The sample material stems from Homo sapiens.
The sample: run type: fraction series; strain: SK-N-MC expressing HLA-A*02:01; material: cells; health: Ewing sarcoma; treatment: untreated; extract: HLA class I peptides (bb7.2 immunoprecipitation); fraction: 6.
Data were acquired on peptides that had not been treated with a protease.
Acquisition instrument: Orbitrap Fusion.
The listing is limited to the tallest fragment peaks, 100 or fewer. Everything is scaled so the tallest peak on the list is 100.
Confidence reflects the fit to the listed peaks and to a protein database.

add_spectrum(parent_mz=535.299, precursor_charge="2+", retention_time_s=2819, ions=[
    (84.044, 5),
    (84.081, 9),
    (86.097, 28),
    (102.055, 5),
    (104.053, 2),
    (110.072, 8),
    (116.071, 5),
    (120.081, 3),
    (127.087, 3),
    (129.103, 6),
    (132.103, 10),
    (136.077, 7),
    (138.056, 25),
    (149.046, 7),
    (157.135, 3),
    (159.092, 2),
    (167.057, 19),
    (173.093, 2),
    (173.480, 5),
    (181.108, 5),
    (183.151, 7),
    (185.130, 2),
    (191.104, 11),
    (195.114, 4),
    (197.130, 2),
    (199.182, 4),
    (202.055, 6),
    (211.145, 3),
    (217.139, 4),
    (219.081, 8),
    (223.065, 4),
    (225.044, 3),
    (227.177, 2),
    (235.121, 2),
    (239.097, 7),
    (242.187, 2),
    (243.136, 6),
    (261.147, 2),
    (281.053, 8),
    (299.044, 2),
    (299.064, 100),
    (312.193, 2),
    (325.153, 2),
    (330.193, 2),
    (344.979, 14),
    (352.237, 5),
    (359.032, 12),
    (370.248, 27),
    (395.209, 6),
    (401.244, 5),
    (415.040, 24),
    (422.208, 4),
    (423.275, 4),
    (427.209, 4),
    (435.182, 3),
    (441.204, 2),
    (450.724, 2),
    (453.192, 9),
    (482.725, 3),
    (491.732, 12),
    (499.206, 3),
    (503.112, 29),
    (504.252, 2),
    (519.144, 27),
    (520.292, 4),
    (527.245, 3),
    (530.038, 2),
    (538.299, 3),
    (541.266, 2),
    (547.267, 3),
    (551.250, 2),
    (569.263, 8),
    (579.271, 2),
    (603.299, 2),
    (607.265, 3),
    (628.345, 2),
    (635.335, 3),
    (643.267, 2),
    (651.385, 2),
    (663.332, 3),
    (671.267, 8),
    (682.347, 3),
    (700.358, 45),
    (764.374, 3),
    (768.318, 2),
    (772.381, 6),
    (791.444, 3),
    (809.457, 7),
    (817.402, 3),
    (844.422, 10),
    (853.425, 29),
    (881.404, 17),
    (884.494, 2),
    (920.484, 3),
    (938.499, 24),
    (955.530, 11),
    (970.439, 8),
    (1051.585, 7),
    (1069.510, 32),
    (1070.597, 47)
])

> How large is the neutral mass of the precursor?
From (m/z − 1.00728) × 2 we get 1068.583 Da.

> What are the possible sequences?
{"KLQPPSGTEL": "99%"}

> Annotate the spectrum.
84.044 imm. E-H2O | 84.081 imm. K-NH3 | 86.097 imm. L/I | 102.055 imm. E | 132.103 y1 | 242.187 b2 | 243.136 y2-H2O | 261.147 y2 | 352.237 b3-H2O | 370.248 b3 | 603.299 y6 | 651.385 b6 | 682.347 y7-H2O | 700.358 y7 | 791.444 b8-H2O | 809.457 b8 | 920.484 b9-H2O | 938.499 b9
Probably co-isolated: AM(ox)WEHPITA [z=2] - 191.104 y2 | 219.081 b2 | 401.244 y4 | 538.299 y5 | 671.267 b5 | 768.318 b6 | 853.425 y7 | 881.404 b7